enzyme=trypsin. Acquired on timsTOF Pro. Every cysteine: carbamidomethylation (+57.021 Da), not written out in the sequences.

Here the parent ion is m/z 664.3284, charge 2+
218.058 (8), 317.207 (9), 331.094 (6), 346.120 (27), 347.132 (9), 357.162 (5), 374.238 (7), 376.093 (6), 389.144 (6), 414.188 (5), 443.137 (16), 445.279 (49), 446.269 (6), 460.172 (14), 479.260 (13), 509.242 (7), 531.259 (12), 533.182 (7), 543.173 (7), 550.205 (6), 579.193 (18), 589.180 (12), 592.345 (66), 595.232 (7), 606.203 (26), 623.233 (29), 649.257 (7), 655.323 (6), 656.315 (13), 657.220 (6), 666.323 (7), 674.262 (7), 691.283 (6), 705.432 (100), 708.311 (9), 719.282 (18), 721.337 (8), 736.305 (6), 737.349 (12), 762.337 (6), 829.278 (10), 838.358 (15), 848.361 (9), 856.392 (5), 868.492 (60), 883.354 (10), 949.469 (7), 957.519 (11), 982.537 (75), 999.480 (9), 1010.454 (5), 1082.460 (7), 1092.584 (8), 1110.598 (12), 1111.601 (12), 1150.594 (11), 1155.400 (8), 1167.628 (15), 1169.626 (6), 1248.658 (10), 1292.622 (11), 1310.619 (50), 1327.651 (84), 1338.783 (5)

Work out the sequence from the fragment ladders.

For the precursor at m/z 664.3284 in charge state 2+, the neutral mass is 1326.642 Da.

y ions in order from the C-terminus, measured from water plus a proton (19.018):
y? 374.238: +355.220 = unidentified residues
y? 445.279: +71.041 = A
y? 592.345: +147.066 = F
y? 705.432: +113.087 = L/I
y? 868.492: +163.060 = Y
y? 982.537: +114.045 = N
y? 1110.598: +128.061 = Q
y? 1167.628: +57.030 = G
Beyond the last y ion, up to the whole peptide (MH+): 160.02 = C(+57.02)

b fragments, read from the N-terminus, starting with one proton (1.007):
b2 218.058: +217.051 = a gap that could be C(+57.02) + G
b3 346.120: +128.062 = Q
b5 623.233: +277.113 = a gap that could be N + Y
b6 736.305: +113.072 = L/I
b? 1082.460: +346.155 = unidentified residues
Difference between MH+ less water and the last b ion: 227.18 = a gap that could be K + V

Between the cleavages of b 1082.460 and y 374.238, by the precursor mass: 128.04 = a gap that could be Q, or A + G

The steps fix CGQNYLFA[gap 128.04][gap 227.18], where a mass stands for residues that they leave open. Each L may be isoleucine.

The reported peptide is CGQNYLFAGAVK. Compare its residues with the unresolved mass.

GA weighs 128.059, for the gap of 128.04.
VK weighs 227.163, for the gap of 227.18.
The whole peptide comes to 1326.639 Da, against 1326.642 measured.

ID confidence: confident, 99%
Peaks accounted for:
374.238	y4
445.279	y5
592.345	y6
705.432	y7
868.492	y8
982.537	y9
1110.598	y10
1167.628	y11
218.058	b2
346.120	b3
623.233	b5
736.305	b6
1082.460	b10
1150.594	y11-NH3
443.137	b4-NH3
606.203	b5-NH3
719.282	b6-NH3
595.232	a5
708.311	a6
655.323	parent-H2O++
1327.651	parent
1111.601	y10 isotope